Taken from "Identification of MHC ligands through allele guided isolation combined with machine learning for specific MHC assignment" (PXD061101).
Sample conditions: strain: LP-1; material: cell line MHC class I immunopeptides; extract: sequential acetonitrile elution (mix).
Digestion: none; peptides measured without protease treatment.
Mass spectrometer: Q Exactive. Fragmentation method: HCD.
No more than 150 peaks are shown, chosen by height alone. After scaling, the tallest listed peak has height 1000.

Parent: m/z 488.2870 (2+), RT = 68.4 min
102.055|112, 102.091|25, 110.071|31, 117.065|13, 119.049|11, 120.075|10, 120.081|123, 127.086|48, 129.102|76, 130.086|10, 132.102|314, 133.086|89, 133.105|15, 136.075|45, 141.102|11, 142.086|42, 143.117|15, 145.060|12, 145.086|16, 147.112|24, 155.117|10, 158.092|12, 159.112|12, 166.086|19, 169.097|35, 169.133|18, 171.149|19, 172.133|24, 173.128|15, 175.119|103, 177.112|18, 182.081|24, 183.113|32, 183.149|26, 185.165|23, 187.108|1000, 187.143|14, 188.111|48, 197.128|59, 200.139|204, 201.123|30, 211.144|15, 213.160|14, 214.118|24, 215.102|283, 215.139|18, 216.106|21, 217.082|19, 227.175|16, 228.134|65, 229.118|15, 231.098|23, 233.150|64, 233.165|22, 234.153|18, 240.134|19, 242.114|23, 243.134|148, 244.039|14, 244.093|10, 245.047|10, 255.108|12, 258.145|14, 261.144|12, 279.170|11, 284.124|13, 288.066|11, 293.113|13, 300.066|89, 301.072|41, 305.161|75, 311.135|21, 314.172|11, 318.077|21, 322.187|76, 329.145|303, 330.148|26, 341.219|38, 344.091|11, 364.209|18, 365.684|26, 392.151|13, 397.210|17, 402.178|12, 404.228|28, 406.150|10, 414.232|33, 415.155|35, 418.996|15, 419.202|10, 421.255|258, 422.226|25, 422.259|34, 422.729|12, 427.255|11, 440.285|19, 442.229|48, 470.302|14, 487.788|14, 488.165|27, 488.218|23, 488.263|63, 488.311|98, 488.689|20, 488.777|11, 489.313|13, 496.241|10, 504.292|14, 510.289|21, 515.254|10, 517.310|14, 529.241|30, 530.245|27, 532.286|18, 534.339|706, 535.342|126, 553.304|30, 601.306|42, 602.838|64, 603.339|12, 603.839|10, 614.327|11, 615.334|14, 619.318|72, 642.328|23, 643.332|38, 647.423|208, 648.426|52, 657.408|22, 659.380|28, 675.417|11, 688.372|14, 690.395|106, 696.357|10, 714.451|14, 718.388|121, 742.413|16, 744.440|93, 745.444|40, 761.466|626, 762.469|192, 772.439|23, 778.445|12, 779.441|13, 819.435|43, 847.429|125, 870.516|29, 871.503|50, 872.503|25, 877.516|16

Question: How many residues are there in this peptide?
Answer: Peptide length = 8 residues.

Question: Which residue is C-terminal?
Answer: R = arginine.

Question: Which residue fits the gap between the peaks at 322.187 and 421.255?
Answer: Gap of 99.068 observed, consistent with residue mass 99.068 for valine (V).

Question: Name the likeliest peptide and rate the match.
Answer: DVNIIVFR, probability 90%

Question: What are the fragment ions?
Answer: 175.119 y1 +R; 322.187 y2 +F; 421.255 y3 +V; 534.339 y4 +I; 647.423 y5 +I; 761.466 y6 +N; 215.102 b2 +DV; 329.145 b3 +N; 442.229 b4 +I; 158.092 y1-NH3; 305.161 y2-NH3; 404.228 y3-NH3; 517.310 y4-NH3; 744.440 y6-NH3; 311.135 b3-H2O; 187.108 a2; 414.232 a4; 185.165 IV-CO internal; 200.139 NI-CO internal; 213.160 IV internal; 214.118 VN internal; 227.175 II internal; 228.134 NI internal; 341.219 NII internal; 440.285 VNII internal; 120.081 immonium F; 188.111 a2 iso1; 216.106 b2 iso1; 330.148 b3 iso1; 422.259 y3 iso1; 535.342 y4 iso1; 648.426 y5 iso1; 745.444 y6-NH3 iso1; 762.469 y6 iso1

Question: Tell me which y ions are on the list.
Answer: y1, y2, y3, y4, y5 and y6.